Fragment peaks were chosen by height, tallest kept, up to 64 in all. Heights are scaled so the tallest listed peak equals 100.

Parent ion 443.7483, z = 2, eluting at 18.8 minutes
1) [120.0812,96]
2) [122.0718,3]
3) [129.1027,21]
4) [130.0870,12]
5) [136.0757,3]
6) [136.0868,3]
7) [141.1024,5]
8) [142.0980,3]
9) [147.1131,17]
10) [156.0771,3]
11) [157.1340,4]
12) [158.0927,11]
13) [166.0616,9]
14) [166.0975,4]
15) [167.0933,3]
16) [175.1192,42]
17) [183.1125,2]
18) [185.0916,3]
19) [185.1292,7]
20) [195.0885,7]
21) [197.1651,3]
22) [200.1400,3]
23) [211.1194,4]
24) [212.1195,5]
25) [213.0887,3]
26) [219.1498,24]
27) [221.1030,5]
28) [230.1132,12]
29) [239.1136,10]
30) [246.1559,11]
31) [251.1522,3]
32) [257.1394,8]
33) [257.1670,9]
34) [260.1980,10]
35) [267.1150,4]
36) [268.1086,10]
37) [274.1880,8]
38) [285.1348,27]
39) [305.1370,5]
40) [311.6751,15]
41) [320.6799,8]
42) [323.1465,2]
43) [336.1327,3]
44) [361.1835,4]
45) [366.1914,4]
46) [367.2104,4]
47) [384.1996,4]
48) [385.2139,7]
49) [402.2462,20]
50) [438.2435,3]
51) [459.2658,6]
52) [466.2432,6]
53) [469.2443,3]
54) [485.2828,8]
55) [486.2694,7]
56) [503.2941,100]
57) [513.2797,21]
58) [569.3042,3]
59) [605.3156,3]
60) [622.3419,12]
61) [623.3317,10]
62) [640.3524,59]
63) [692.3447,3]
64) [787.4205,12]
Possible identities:
1. VFHTQVR (99%)
PTMs: none
Formula: C40H63N13O10
Calculated mass: 885.4821 Da
Mass error: -0.0 ppm
Backbone bonds with an ion: 6 of 6
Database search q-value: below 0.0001
Stretches of unproven order: none
Annotated peaks: 120.0812 (imm F) | 158.0927 (y1-NH3) | 175.1192 (y1) | 211.1194 (internal-HT-CO) | 219.1498 (a2) | 221.1030 (internal-HT-H2O) | 230.1132 (internal-TQ) | 239.1136 (internal-HT) | 257.1394 (internal-FH-CO) | 274.1880 (y2) | 285.1348 (internal-FH) | 311.6751 (y5-H2O(2+)) | 320.6799 (y5(2+)) | 366.1914 (b3-H2O) | 384.1996 (b3) | 402.2462 (y3) | 466.2432 (internal-HTQV) | 485.2828 (y4-H2O) | 486.2694 (y4-NH3) | 503.2941 (y4) | 622.3419 (y5-H2O) | 623.3317 (y5-NH3) | 640.3524 (y5) | 787.4205 (y6)

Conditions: The study's record names Candida albicans and Proteus mirabilis HI4320. Enzyme: trypsin. The peptides were measured on Q Exactive HF.